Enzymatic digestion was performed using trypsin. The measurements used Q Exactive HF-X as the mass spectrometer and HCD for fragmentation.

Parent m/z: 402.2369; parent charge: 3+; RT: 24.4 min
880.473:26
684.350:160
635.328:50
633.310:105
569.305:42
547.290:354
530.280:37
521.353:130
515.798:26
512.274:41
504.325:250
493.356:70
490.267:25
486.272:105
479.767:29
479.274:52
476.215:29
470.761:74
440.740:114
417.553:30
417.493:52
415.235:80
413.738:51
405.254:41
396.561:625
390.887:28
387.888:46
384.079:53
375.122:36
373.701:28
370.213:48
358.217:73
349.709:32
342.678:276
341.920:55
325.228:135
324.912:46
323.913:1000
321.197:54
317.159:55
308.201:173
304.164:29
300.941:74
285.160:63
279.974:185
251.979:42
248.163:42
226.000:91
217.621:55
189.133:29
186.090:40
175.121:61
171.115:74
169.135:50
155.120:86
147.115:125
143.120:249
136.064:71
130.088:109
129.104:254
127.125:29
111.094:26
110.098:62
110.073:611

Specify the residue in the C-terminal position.
Lysine (K).

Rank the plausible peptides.
#1 [Delta:H(2)C(2)]-KGLPVHGQNTK - fairly high, 85%
#2 anything else - very low, 15%

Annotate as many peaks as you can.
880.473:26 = y8
684.350:160 = y6
635.328:50 = ?
633.310:105 = ?
569.305:42 = ?
547.290:354 = y5
530.280:37 = ?
521.353:130 = b5
515.798:26 = ?
512.274:41 = ?
504.325:250 = b5-NH3
493.356:70 = a5
490.267:25 = y4
486.272:105 = ?
479.767:29 = ?
479.274:52 = b9++
476.215:29 = ?
470.761:74 = b9-NH3++
440.740:114 = y8++
417.553:30 = ?
417.493:52 = ?
415.235:80 = ?
413.738:51 = b8-NH3++
405.254:41 = b4-NH3
396.561:625 = precursor-NH3+++
390.887:28 = ?
387.888:46 = ?
384.079:53 = ?
375.122:36 = ?
373.701:28 = ?
370.213:48 = ?
358.217:73 = b7++
349.709:32 = b7-NH3++
342.678:276 = y6++
341.920:55 = ?
325.228:135 = b3
324.912:46 = ?
323.913:1000 = ?
321.197:54 = b6-NH3++
317.159:55 = ?
308.201:173 = b3-NH3
304.164:29 = ?
300.941:74 = ?
285.160:63 = ?
279.974:185 = ?
251.979:42 = ?
248.163:42 = y2
226.000:91 = ?
217.621:55 = ?
189.133:29 = ?
186.090:40 = internal GQ
175.121:61 = ?
171.115:74 = internal GL
169.135:50 = ?
155.120:86 = b1
147.115:125 = y1
143.120:249 = internal GL-CO
136.064:71 = ?
130.088:109 = y1-NH3
129.104:254 = y1-H2O
127.125:29 = a1
111.094:26 = ?
110.098:62 = ?
110.073:611 = imm(H)

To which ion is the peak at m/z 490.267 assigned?
mz=490.267; ion=y4; description=the last 4 residues (QNTK), charge 1+

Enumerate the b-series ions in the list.
b1, b3, b5, b7 and b9.

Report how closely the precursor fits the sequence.
The theoretical value, m/z 402.2314, yields a relative error of +13.6 ppm.

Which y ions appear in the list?
y1, y2, y4, y5, y6 and y8.